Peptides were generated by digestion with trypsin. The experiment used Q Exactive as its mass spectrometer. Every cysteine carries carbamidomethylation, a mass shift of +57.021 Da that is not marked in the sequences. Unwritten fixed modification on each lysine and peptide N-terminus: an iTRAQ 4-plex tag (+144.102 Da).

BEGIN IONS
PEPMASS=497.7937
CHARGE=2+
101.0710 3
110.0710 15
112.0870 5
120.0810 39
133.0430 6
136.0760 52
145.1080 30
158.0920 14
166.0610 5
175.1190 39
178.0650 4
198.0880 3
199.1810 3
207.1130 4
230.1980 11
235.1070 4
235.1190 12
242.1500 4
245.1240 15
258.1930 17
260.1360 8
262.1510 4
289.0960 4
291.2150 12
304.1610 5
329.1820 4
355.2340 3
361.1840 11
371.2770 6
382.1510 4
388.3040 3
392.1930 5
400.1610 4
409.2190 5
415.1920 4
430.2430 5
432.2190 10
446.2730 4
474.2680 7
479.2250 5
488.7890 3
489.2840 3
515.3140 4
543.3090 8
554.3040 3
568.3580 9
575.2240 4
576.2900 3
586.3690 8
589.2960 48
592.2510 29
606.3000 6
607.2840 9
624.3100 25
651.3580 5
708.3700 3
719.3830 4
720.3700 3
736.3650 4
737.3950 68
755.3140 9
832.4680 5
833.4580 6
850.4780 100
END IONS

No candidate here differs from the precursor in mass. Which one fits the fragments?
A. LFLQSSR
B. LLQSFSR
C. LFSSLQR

Candidate B. The matched b and y ions number 4 for A, 8 for B and 3 for C.

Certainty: confident, 98%
Peaks accounted for:
175.1190,y1
262.1510,y2
409.2190,y3
624.3100,y5
737.3950,y6
258.1930,b1
371.2770,b2
586.3690,b4
158.0920,y1-NH3
245.1240,y2-NH3
392.1930,y3-NH3
479.2250,y4-NH3
606.3000,y5-H2O
607.2840,y5-NH3
719.3830,y6-H2O
720.3700,y6-NH3
568.3580,b4-H2O
230.1980,a1
488.7890,precursor-H2O^2+
489.2840,precursor-NH3^2+
329.1820,internal-LQS
101.0710,imm Q
112.0870,imm R-NH3
120.0810,imm F
145.1080,whole tag